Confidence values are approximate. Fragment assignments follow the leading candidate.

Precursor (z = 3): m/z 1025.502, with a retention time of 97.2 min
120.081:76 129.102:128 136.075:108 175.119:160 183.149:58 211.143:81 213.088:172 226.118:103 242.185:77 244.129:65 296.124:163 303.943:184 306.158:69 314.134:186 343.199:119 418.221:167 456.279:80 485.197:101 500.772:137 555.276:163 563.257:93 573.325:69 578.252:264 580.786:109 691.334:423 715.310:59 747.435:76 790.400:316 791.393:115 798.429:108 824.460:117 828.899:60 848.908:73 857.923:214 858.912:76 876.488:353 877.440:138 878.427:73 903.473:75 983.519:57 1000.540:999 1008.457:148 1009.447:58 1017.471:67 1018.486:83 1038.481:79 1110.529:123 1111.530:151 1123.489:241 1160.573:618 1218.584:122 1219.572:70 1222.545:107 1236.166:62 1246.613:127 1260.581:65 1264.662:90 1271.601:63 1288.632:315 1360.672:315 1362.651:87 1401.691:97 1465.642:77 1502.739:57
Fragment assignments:
175.119 → y1
418.221 → y3
578.252 → y4
691.334 → y5
790.400 → y6
903.473 → y7
1000.540 → y8
500.772 → y8²⁺
1160.573 → y9
580.786 → y9²⁺
1288.632 → y10
1401.691 → y11
1502.739 → y12
857.923 → y14²⁺
244.129 → b3
343.199 → b4
456.279 → b5
747.435 → b7
876.488 → b8
1246.613 → b12
1360.672 → b13
983.519 → y8-NH3
1271.601 → y10-NH3
848.908 → y14-H2O²⁺
226.118 → b3-H2O
828.899 → b16-NH3²⁺
183.149 → int. PI-CO
211.143 → int. PI
213.088 → int. PD
242.185 → int. LK
296.124 → int. PDT-H2O
314.134 → int. PDT
485.197 → int. PDSAN
555.276 → int. PDTLQ
715.310 → int. PDTLQC[+57.0215]
136.075 → imm(Y)
Ranking: {"GSVVLKYEPDSANPDTLQC[+57.0215]PIVLC[+57.0215]GWR": "very likely, 90%"}
Molecular formula: C135H212N36O42S2
Bonds covered: 18 of 26
Protein: RNA cytosine C(5)-methyltransferase NSUN2 (Nsun2, Q1HFZ0)
Position in protein: 654-680
Measured neutral mass: 3073.484 Da
Order not shown by the fragments: G1-V3, K6-Y7, P9-A12, P14-D15, G25-W26

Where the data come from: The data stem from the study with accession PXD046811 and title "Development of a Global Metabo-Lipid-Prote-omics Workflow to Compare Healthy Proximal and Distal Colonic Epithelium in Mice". The sample was sourced from Mus musculus. Sample conditions: genotype: wild type; health: healthy. Protease for the digest: trypsin. The measurements used Q Exactive HF-X as the mass spectrometer and HCD for fragmentation.